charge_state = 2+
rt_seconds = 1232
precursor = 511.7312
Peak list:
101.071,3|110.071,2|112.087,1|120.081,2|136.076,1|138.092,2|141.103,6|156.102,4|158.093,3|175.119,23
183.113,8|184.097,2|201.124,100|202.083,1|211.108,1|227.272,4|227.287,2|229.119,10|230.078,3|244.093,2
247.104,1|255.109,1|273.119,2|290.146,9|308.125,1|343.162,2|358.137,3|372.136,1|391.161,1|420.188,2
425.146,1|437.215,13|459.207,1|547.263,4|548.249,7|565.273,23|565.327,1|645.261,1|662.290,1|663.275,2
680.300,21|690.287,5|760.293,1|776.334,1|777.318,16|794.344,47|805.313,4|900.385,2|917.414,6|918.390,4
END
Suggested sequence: DLNDQFDR (confident, 99%)
Theoretical neutral mass: 1021.4465 Da; Precursor mass error: +1.3 ppm; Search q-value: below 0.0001; Stretches of unproven order: D1-L2
Peak identities: y1 175.119 | y2 290.146 | y3 437.215 | y4 565.273 | y5 680.300 | y6 794.344 | b2 229.119 | b3 343.162 | y1-17 158.093 | y2-17 273.119 | y3-17 420.188 | y4-18 547.263 | y4-17 548.249 | y5-18 662.290 | y5-17 663.275 | y6-18 776.334 | y6-17 777.318 | b2-18 211.108 | a2 201.124 | ND-28 internal 202.083 | ND internal 230.078 | DQ internal 244.093 | NDQ internal 358.137 | DQF internal 391.161 | imm. Q 101.071 | imm. R-17 112.087 | imm. F 120.081

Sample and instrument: The protein sample was treated with trypsin for digestion. The data were collected using HCD fragmentation.